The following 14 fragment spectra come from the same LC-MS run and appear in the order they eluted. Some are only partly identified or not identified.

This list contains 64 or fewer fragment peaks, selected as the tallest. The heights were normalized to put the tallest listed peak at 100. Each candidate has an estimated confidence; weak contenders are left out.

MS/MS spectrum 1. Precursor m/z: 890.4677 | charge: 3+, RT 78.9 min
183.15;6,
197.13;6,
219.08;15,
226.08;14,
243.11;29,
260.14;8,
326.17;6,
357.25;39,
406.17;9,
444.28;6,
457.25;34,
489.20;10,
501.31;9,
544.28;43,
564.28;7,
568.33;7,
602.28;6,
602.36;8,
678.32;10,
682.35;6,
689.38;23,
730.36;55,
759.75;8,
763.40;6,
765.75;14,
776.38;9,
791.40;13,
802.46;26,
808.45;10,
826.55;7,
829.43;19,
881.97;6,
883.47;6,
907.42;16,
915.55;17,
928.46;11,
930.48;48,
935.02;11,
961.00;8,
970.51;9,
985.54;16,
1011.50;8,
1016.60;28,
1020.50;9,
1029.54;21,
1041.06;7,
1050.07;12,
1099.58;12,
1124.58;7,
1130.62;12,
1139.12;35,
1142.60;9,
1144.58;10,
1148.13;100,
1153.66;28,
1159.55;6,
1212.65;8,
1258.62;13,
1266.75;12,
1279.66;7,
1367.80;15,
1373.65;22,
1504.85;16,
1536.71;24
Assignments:
357.25,y3
444.28,y4
501.31,y5
689.38,y7
802.46,y8
915.55,y9
1016.60,y10
1153.66,y11
1266.75,y12
1367.80,y13
1504.85,y14
935.02,y17(2+)
985.54,y18(2+)
1050.07,y19(2+)
1148.13,y21(2+)
765.75,y21(3+)
808.45,y22(3+)
568.33,y11-H2O(2+)
1041.06,y19-H2O(2+)
1139.12,y21-H2O(2+)
219.08,a2
197.13,internal-PV
260.14,internal-MK
326.17,internal-PVE
564.28,internal-PVETH
678.32,internal-PVETHN
Peptide call: DMKPVETHNLHTLHTILSTGSPLK
Chance of being right: 0.90
Formula: C117H193N33O36S
Share of listed intensity explained: 47%
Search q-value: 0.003
Organism: Mus musculus
Residues whose order the peaks leave open: D1-M2, P4-V5, H8-L10, S18-T19, P22-K24

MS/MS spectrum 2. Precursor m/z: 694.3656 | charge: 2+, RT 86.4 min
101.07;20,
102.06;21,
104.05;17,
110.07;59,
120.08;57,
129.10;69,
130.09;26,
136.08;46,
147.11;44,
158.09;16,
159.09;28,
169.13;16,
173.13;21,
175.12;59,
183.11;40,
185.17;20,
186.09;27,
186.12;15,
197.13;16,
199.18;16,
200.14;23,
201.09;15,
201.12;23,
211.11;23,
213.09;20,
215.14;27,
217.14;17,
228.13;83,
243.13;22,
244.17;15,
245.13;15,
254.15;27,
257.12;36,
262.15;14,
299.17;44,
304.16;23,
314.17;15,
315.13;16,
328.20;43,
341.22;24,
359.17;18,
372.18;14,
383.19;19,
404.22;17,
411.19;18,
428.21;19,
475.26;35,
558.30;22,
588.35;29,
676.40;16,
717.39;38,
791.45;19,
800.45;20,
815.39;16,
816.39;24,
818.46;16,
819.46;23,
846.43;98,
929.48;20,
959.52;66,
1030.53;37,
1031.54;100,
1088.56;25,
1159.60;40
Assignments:
175.12,y1
404.22,y4
475.26,y5
588.35,y6
717.39,y7
846.43,y8
959.52,y9
1088.56,y10
1159.60,y11
228.13,b2
299.17,b3
428.21,b4
158.09,y1-NH3
211.11,b2-NH3
411.19,b4-NH3
200.14,a2
314.17,internal-AEI
315.13,internal-NAE
372.18,internal-EIE
102.06,Imm-E
Peptide call: LNAEIEELAASAR with an M+1 precursor
Chance of being right: 0.99
Formula: C58H99N17O22
Share of listed intensity explained: 37%
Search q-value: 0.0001
Organism: Mus musculus
Residues whose order the peaks leave open: L1-N2, A10-A12

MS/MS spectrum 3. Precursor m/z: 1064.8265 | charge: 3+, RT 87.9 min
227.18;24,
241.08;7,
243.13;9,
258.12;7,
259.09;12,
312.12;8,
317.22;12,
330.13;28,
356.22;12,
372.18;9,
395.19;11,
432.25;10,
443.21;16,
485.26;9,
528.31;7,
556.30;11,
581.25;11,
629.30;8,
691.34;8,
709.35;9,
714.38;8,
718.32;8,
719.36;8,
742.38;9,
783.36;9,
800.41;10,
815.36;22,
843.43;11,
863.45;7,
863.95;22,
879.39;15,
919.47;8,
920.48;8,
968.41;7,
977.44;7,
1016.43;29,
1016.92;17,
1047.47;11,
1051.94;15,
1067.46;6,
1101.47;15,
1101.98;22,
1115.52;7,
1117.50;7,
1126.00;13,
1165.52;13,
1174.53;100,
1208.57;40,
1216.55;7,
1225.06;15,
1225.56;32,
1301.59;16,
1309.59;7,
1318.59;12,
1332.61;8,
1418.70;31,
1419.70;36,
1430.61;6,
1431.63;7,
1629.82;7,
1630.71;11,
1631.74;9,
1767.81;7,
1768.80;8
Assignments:
317.22,y3
432.25,y4
719.36,y7
879.39,y8
1016.43,y9
1115.52,y10
1301.59,y12
1430.61,y13
1630.71,y15
1767.81,y16
977.44,y18(2+)
1126.00,y21(2+)
1174.53,y22(2+)
1225.06,y23(2+)
227.18,b2
356.22,b3
485.26,b4
556.30,b5
742.38,b6
843.43,b7
968.41,y18-H2O(2+)
1117.50,y21-NH3(2+)
1165.52,y22-H2O(2+)
1216.55,y23-NH3(2+)
1309.59,y24-NH3(2+)
528.31,a5
714.38,a6
241.08,internal-EE-H2O
243.13,internal-IE
258.12,internal-AW
259.09,internal-EE
312.12,internal-EEA-H2O
330.13,internal-EEA
372.18,internal-IEE
395.19,internal-PPAE
443.21,internal-IEEA
581.25,internal-PPAEGE
1225.56,y23(2+)+i
1768.80,y16+i
Peptide call: LIEEAWTPPAEGEHSLEGEVHC[+57.0215]SAEDAVK with an M+2 precursor
Chance of being right: 0.99
Formula: C137H208N36O50S
Share of listed intensity explained: 61%
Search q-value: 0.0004
Organism: Mus musculus
Residues whose order the peaks leave open: P9-E11, G12-E13, S15-L16, G18-E19, S23-E25, A27-K29

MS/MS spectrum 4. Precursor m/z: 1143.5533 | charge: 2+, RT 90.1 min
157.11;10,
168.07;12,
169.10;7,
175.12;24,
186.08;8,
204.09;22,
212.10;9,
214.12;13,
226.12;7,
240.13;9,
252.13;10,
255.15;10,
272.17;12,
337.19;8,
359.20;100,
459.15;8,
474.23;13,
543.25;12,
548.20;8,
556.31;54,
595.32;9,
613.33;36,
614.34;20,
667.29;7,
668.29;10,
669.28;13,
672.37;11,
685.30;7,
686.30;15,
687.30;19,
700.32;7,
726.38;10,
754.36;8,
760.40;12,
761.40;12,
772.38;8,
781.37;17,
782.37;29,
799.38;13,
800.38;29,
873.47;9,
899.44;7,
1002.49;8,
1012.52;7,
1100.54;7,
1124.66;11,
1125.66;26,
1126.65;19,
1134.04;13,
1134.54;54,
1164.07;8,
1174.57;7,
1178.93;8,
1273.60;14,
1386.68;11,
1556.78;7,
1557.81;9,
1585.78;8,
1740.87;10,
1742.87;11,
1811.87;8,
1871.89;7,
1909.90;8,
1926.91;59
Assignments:
175.12,y1
272.17,y2
359.20,y3
474.23,y4
700.32,y6
1273.60,y12
1386.68,y13
1742.87,y16
1871.89,y17
543.25,b4
800.38,b6
899.44,b7
1012.52,b8
1585.78,b14
1811.87,b16
1926.91,b17
157.11,y1-H2O
255.15,y2-NH3
782.37,b6-H2O
1909.90,b17-NH3
772.38,a6
1134.04,parent-H2O(2+)
1134.54,parent-NH3(2+)
Peptide call: RQEEAWVIGSVVAC[+57.0215]PEDSPR with an M+1 precursor
Chance of being right: 0.99
Formula: C97H153N29O33S
Share of listed intensity explained: 47%
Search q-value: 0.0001
Organism: Mus musculus
Residues whose order the peaks leave open: R1-E3, A5-W6, G9-C14, P15-E16

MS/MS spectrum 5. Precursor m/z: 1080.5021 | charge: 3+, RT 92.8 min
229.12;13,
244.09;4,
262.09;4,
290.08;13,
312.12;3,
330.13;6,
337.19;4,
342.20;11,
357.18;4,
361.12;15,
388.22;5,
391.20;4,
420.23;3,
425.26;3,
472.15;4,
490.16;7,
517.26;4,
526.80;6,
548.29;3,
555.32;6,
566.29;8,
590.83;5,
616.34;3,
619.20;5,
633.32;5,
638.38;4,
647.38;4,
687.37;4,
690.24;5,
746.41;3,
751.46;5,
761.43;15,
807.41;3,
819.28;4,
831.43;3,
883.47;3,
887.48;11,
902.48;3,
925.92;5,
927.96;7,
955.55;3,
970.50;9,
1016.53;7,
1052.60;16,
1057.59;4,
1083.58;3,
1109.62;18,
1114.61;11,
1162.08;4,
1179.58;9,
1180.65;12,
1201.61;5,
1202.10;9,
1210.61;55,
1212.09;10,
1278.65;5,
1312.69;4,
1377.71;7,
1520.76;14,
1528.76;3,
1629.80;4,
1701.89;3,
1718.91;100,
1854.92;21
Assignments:
391.20,y3
633.32,y5
746.41,y6
883.47,y7
970.50,y8
1083.58,y9
1312.69,y11
1528.76,y13
1629.80,y14
1854.92,y16
927.96,y16(2+)
1162.08,y21(2+)
1210.61,y22(2+)
290.08,b2
361.12,b3
490.16,b4
619.20,b5
690.24,b6
819.28,b7
1201.61,y22-H2O(2+)
1202.10,y22-NH3(2+)
472.15,b4-H2O
262.09,a2
312.12,internal-EAE-H2O
330.13,internal-EAE
337.19,internal-PPAA
566.29,internal-PPAATQ
Peptide call: C[+57.0215]EAEEAEPPAATQPQTSETQISHLLESER with an M+1 precursor
Chance of being right: 0.99
Formula: C133H212N38O54S
Share of listed intensity explained: 38%
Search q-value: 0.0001
Organism: Mus musculus
Residues whose order the peaks leave open: C1-E2, P9-Q13, P14-Q15, S17-E18, T19-Q20, L25-E26, S27-R29

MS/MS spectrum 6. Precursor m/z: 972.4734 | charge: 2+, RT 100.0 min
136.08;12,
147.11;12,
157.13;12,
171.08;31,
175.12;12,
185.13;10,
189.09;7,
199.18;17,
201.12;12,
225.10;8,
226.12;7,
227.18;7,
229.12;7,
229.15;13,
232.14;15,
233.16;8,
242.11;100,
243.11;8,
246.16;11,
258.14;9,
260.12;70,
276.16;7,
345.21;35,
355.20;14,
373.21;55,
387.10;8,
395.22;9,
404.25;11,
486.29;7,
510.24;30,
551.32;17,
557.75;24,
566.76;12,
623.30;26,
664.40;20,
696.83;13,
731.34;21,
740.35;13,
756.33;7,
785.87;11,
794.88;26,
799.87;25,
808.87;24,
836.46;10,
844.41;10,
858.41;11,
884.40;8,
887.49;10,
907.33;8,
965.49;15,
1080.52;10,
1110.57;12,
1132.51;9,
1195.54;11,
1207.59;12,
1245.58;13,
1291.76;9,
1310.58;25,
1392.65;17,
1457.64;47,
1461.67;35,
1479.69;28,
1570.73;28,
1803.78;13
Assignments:
147.11,y1
276.16,y2
404.25,y3
551.32,y4
664.40,y5
836.46,y7
965.49,y8
1080.52,y9
1195.54,y10
1310.58,y11
1457.64,y12
1570.73,y13
785.87,y13(2+)
189.09,b2
260.12,b3
373.21,b4
486.29,b5
258.14,y2-H2O
171.08,b2-H2O
242.11,b3-H2O
355.20,b4-H2O
345.21,a4
157.13,internal-AI-CO
185.13,internal-AI
199.18,internal-II-CO
201.12,internal-DL-CO
227.18,internal-II
229.12,internal-DL
Peptide call: STAIIFDDDEGDLFKEK with an M+1 precursor
Chance of being right: 0.99
Formula: C86H131N19O32
Share of listed intensity explained: 54%
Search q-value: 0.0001
Organism: Mus musculus
Residues whose order the peaks leave open: S1-T2, G11-D12

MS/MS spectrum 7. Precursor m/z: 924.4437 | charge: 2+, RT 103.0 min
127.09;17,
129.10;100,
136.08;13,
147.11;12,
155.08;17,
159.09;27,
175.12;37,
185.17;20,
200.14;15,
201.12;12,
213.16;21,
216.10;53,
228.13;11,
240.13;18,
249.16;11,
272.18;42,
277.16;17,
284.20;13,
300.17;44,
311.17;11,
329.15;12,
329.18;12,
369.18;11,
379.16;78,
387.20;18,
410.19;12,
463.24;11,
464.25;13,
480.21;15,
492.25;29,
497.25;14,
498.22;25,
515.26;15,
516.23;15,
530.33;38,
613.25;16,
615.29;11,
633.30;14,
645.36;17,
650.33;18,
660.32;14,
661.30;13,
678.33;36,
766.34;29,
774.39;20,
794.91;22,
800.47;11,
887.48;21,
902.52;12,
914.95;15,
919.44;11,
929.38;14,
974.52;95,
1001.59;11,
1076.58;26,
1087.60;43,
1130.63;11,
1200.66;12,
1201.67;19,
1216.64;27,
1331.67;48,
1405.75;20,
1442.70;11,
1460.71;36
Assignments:
175.12,y1
530.33,y4
645.36,y5
887.48,y7
974.52,y8
1087.60,y9
1216.64,y10
1331.67,y11
1460.71,y12
794.91,y13(2+)
516.23,b4
1442.70,y12-H2O
369.18,b3-H2O
498.22,b4-H2O
613.25,b5-H2O
914.95,parent-H2O(2+)
Peptide call: EEKEDEISLEDLIER with an M+1 precursor
Chance of being right: 0.90
Formula: C77H127N19O33
Share of listed intensity explained: 32%
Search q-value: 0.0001
Organism: Mus musculus
Residues whose order the peaks leave open: L9-E10, L12-E14

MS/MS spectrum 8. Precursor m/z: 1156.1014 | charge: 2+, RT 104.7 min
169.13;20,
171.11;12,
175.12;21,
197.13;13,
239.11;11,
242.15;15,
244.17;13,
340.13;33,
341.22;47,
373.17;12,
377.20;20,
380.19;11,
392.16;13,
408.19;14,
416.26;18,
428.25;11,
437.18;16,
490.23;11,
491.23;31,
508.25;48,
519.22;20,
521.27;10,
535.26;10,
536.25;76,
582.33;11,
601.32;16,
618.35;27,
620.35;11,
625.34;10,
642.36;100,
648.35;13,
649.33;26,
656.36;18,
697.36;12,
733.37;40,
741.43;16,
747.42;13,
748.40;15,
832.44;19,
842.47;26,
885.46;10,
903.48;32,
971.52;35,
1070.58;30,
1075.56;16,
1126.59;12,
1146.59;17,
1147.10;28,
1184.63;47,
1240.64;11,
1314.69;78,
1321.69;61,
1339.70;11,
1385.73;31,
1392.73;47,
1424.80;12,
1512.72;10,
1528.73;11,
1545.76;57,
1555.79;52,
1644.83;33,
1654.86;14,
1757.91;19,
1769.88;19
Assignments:
175.12,y1
416.26,y3
642.36,y5
741.43,y6
842.47,y7
971.52,y8
1070.58,y9
1184.63,y10
1321.69,y11
1392.73,y12
1555.79,y13
1654.86,y14
1769.88,y15
171.11,b2
428.25,b5
656.36,b7
1126.59,b11
1240.64,b12
1339.70,b13
625.34,y5-NH3
1147.10,parent-NH3(2+)
373.17,internal-SGLD
Peptide call: VALSGLDVYAHNVETVPELQR with an M+1 precursor
Chance of being right: 0.90
Formula: C102H164N28O33
Share of listed intensity explained: 39%
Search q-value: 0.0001
Organism: Mus musculus
Residues whose order the peaks leave open: V1-A2, L3-G5, P17-E18, L19-Q20

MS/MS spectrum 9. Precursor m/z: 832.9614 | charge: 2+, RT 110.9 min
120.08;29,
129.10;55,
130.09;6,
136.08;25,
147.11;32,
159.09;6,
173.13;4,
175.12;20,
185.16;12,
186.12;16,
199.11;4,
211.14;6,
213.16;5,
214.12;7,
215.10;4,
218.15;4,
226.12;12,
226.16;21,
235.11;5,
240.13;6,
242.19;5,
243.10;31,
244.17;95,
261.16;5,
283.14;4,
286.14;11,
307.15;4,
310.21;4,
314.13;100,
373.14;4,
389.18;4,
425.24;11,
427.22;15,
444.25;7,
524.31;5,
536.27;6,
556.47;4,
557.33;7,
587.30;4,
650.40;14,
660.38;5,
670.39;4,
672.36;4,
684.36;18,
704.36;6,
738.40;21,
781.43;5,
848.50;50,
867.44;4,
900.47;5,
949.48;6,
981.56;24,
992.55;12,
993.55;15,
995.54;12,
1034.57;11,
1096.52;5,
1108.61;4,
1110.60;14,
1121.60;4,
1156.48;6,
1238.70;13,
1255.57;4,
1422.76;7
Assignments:
147.11,y1
244.17,y2
557.33,y5
672.36,y6
981.56,y9
1110.60,y10
1238.70,y11
243.10,b2
314.13,b3
427.22,b4
684.36,b6
993.55,b9
129.10,y1-H2O
130.09,y1-NH3
226.16,y2-H2O
215.10,a2
286.14,a3
185.16,internal-LV-CO
211.14,internal-PL
213.16,internal-LV
242.19,internal-IK
310.21,internal-PLV
425.24,internal-PLVD
524.31,internal-PLVDV
Peptide call: [+27.9949]-DVAIKEPLVDVVDPK
Chance of being right: 0.85
Formula: C75H125N17O25
Share of listed intensity explained: 58%
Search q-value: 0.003
Organism: Mus musculus
Residues whose order the peaks leave open: D1-V2, P7-V9, V11-D13

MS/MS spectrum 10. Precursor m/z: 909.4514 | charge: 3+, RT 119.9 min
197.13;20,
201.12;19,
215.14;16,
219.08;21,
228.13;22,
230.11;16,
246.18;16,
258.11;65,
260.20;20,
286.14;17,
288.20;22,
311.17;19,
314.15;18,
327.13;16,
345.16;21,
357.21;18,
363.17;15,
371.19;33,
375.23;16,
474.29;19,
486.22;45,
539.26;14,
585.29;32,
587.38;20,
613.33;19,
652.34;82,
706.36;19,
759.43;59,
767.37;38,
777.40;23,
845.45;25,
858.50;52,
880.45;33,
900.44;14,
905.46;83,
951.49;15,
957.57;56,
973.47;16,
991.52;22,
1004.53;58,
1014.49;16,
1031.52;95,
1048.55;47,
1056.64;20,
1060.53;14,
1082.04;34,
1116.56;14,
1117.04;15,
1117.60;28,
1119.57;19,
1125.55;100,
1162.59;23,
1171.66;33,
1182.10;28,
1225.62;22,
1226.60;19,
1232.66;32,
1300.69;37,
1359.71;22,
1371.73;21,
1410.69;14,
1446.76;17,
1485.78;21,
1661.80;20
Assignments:
539.26,y4
652.34,y5
767.37,y6
880.45,y7
951.49,y8
1048.55,y9
1162.59,y10
1661.80,y14
1031.52,y17(2+)
1082.04,y18(2+)
1125.55,y19(2+)
1182.10,y20(2+)
1225.62,y21(2+)
363.17,b4
900.44,y15-H2O(2+)
1117.04,y19-NH3(2+)
345.16,b4-H2O
286.14,internal-STP
Peptide call: AGFSLSTPFRPC[+57.0215]IENPALDLSNYR with an M+1 precursor
Chance of being right: 0.99
Formula: C121H185N33O37S
Share of listed intensity explained: 34%
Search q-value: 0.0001
Organism: Mus musculus
Residues whose order the peaks leave open: A1-F3, P8-R10, P11-E14, S21-R24

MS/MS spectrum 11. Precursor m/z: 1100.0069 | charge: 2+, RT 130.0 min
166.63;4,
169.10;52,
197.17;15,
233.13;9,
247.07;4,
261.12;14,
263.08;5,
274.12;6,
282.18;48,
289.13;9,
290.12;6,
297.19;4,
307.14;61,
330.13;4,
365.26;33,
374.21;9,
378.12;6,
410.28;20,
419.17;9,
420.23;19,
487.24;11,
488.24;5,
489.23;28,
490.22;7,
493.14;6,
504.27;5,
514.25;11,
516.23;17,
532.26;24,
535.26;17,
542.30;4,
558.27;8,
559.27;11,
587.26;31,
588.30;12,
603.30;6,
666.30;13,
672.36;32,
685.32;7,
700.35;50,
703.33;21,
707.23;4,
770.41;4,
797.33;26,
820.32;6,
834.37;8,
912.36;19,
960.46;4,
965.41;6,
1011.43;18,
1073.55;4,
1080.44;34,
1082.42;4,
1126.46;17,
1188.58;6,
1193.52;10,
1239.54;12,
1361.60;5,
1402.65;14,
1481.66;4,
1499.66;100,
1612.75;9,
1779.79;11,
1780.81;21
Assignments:
307.14,y2
420.23,y3
535.26,y4
666.30,y5
797.33,y6
912.36,y7
1011.43,y8
1126.46,y9
1239.54,y10
1499.66,y12
1612.75,y13
419.17,b3
516.23,b4
587.26,b5
700.35,b6
960.46,b8
1073.55,b9
1188.58,b10
1779.79,b15
289.13,y2-H2O
290.12,y2-NH3
1481.66,y12-H2O
263.08,a2
488.24,a4
559.27,a5
672.36,a6
169.10,internal-PA
233.13,internal-PY-CO
247.07,internal-DM
261.12,internal-PY
274.12,internal-IC[+57.0215]
282.18,internal-PAL
297.19,internal-KPA
330.13,internal-DVD
374.21,internal-LPY
378.12,internal-DMM
410.28,internal-KPAL
489.23,internal-PYLD
493.14,internal-DMMD
588.30,internal-PYLDV
703.33,internal-PYLDVD
1780.81,b15+i
Peptide call: C[+39.9949]FKPALPYLDVDMMDIC[+57.0215]K
Chance of being right: 0.70

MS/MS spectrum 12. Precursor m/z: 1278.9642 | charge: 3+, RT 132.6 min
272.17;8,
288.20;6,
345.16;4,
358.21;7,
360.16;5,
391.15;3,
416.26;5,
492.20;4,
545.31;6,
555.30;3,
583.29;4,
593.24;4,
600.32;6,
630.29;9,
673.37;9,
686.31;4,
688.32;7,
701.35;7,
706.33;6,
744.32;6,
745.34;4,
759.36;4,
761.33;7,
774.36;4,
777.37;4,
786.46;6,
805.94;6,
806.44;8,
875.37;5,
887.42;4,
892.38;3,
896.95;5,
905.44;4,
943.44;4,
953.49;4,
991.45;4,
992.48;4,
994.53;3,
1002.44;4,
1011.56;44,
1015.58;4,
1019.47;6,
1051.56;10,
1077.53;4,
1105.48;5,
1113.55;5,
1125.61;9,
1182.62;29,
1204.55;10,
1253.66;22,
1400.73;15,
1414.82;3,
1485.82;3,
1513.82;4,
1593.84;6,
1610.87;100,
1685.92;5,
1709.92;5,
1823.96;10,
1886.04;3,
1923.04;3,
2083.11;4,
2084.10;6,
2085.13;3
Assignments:
288.20,y2
416.26,y3
545.31,y4
673.37,y5
786.46,y6
1011.56,y8
1125.61,y9
1182.62,y10
1253.66,y11
1400.73,y12
1513.82,y13
1610.87,y14
805.94,y14(2+)
1709.92,y15
1823.96,y16
1923.04,y17
492.20,b4
593.24,b5
706.33,b6
777.37,b7
905.44,b8
1019.47,b9
994.53,y8-NH3
1593.84,y14-NH3
688.32,b6-H2O
759.36,b7-H2O
887.42,b8-H2O
1002.44,b9-NH3
345.16,internal-MVN
358.21,internal-PLF
360.16,internal-PDF
391.15,internal-MMQ
630.29,internal-PDFAAQ
806.44,y14(2+)+i
Peptide call: TMMQTLAQNPDFAAQMMVNVPLFAGNPQLQEQLR with an M+2 precursor
Chance of being right: 0.98
Formula: C166H266N46O50S4
Share of listed intensity explained: 71%
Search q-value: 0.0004
Organism: Mus musculus
Residues whose order the peaks leave open: T1-Q4, P10-M17, P27-Q28, L33-R34

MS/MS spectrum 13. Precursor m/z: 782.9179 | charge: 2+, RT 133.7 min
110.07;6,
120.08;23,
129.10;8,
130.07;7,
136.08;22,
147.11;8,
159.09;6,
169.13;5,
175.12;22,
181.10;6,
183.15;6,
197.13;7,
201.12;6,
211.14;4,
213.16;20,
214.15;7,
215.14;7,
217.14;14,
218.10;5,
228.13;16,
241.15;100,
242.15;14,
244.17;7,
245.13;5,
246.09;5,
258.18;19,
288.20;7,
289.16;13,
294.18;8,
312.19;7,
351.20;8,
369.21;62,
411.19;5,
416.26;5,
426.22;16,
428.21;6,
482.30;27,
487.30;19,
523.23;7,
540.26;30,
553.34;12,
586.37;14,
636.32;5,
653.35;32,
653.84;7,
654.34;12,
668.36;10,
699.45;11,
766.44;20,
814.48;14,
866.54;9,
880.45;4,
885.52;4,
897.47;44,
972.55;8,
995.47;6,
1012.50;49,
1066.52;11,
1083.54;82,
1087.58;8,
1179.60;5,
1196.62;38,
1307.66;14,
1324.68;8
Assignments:
175.12,y1
289.16,y2
426.22,y3
540.26,y4
653.35,y5
766.44,y6
897.47,y7
1012.50,y8
1083.54,y9
1196.62,y10
1324.68,y11
241.15,b2
369.21,b3
482.30,b4
553.34,b5
668.36,b6
523.23,y4-NH3
636.32,y5-NH3
880.45,y7-NH3
995.47,y8-NH3
1066.52,y9-NH3
1179.60,y10-NH3
1307.66,y11-NH3
653.84,y11-H2O(2+)
351.20,b3-H2O
213.16,a2
214.15,internal-QL-CO
217.14,internal-ML-CO
228.13,internal-VQ
242.15,internal-QL
245.13,internal-ML
428.21,internal-QLAD
110.07,Imm-H
Peptide call: [+27.9949]-LVQLADMLLNHNR
Chance of being right: 0.90
Formula: C67H113N21O20S
Share of listed intensity explained: 72%
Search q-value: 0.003
Organism: Mus musculus
Residues whose order the peaks leave open: L1-V2

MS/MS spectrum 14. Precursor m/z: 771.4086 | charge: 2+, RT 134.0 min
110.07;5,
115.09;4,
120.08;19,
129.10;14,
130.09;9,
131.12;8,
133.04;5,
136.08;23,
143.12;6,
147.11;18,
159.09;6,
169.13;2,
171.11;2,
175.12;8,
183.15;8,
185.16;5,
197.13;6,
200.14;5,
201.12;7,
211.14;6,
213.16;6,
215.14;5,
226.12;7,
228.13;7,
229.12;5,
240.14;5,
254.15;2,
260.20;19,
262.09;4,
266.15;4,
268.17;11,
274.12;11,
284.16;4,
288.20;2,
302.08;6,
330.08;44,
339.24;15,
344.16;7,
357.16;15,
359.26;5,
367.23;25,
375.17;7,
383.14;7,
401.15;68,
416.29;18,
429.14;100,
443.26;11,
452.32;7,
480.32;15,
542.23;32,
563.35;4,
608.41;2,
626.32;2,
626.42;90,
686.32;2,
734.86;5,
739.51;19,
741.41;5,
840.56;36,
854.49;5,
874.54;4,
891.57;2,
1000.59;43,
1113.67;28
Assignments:
147.11,y1
260.20,y2
359.26,y3
416.29,y4
626.42,y6
739.51,y7
840.56,y8
1000.59,y9
1113.67,y10
330.08,b3
429.14,b4
542.23,b5
129.10,y1-H2O
130.09,y1-NH3
302.08,a3
401.15,a4
143.12,internal-AV-CO
171.11,internal-AV
183.15,internal-LP-CO
185.16,internal-VL-CO
197.13,internal-TL-H2O
211.14,internal-LP
213.16,internal-VL
215.14,internal-TL
262.09,internal-C[+57.0215]T
268.17,internal-PLG
274.12,internal-LC[+57.0215]
357.16,internal-LC[+57.0215]T-H2O
367.23,internal-PLGV
375.17,internal-LC[+57.0215]T
480.32,internal-PLGVL
133.04,Imm-C(cam)
Peptide call: C[+39.9949]DAVLC[+57.0215]TLPLGVLK
Chance of being right: 0.70

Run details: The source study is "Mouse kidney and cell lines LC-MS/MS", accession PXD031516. Sample species: Mus musculus. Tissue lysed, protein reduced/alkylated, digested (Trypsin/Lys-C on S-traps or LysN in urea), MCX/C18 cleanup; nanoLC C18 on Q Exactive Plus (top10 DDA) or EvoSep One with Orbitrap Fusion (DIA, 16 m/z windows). Experimental condition: genotype: wild type. Enzymatic digestion was performed using trypsin. Fragmentation was done with HCD.